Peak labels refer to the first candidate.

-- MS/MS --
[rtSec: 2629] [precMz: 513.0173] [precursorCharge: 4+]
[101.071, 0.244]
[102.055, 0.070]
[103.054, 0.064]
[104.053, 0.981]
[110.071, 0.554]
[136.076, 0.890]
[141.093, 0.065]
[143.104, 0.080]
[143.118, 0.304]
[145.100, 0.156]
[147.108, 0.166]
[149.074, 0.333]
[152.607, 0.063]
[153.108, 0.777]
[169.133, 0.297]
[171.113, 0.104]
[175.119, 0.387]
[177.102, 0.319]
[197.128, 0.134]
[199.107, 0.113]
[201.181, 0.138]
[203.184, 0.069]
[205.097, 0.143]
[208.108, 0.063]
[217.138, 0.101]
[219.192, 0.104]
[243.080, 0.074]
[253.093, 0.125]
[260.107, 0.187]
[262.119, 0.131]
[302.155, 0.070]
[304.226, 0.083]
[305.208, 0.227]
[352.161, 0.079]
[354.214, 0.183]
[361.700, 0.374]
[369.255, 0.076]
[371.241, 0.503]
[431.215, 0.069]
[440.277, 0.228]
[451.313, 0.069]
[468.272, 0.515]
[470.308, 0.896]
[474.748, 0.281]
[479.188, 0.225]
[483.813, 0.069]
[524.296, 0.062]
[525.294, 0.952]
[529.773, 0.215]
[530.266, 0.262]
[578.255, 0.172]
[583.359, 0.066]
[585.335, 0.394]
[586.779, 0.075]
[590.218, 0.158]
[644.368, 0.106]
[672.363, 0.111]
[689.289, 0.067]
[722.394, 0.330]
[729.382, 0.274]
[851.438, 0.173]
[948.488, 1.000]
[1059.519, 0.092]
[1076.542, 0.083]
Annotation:
175.119,y1 +R
371.241,y3 +PV
470.308,y4 +V
585.335,y5 +D
722.394,y6 +H
361.700,y6^2
851.438,y7 +E
948.488,y8 +P
474.748,y8^2
1076.542,y9 +Q
468.272,b1 +(itraq8)-Y
525.294,b2 +G
672.363,b3 +F
729.382,b4 +G
354.214,y3-NH3
1059.519,y9-NH3
529.773,y9-H2O^2
530.266,y9-NH3^2
440.277,a1
644.368,a3
143.118,internal GL-CO
169.133,internal VP-CO
171.113,internal GL
177.102,internal GF-CO
197.128,internal VP
205.097,internal GF
253.093,internal HD
260.107,internal MQ
262.119,internal GFG
302.155,internal GLM
352.161,internal HDV
479.188,internal PEHD
578.255,internal PEHDV
101.071,imm. Q
102.055,imm. E
104.053,imm. M
110.071,imm. H
136.076,imm. Y
Best match: (itraq8)-YGFGLMQPEHDVPVR
Assignment confidence: high
Other possibilities: none
PTMs: an iTRAQ 8-plex tag on the N-terminus; Formula: C86[13C]7H141N24[15N]O25S; Calculated monoisotopic mass: 2048.0456 Da; Matched intensity: 79%; Backbone bonds with an ion: 12 of 14; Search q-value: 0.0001; Neutral mass: 2048.040 Da; Order not fixed by the main ion series: L5-M6, P13-V14

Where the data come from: The sample analysed here came from Capra hircus. Protease used: trypsin. Spectrometer: Q Exactive HF.